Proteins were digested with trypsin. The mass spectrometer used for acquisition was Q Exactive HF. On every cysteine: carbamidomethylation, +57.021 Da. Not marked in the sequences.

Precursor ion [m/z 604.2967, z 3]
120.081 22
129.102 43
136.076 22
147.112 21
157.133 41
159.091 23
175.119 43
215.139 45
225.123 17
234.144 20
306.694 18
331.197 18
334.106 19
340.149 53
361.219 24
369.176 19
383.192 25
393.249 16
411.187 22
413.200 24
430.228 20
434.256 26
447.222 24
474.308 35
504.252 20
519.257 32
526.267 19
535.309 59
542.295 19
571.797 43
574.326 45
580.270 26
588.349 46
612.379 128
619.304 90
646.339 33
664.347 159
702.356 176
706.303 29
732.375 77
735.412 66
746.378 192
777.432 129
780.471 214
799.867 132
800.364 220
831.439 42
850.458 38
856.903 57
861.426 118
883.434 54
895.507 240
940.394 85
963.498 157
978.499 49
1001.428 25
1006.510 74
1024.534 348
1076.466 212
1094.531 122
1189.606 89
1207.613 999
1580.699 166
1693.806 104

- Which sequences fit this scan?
  VISREECSDFNLVSR (secure)

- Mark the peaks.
  120.081 -> imm. F, 175.119 -> y1, 361.219 -> y3, 474.308 -> y4, 588.349 -> y5, 735.412 -> y6, 799.867 -> y13 2+, 800.364 -> y13 2+ isotope, 850.458 -> y7, 1076.466 -> b9, 1580.699 -> y13-H2O, 1693.806 -> y14-H2O
Another precursor seems to contribute: ELDALETTVSK/2 at m/z 603.32, with 147.112 -> y1, 234.144 -> y2, 535.309 -> y5, 664.347 -> y6, 777.432 -> y7, 963.498 -> y9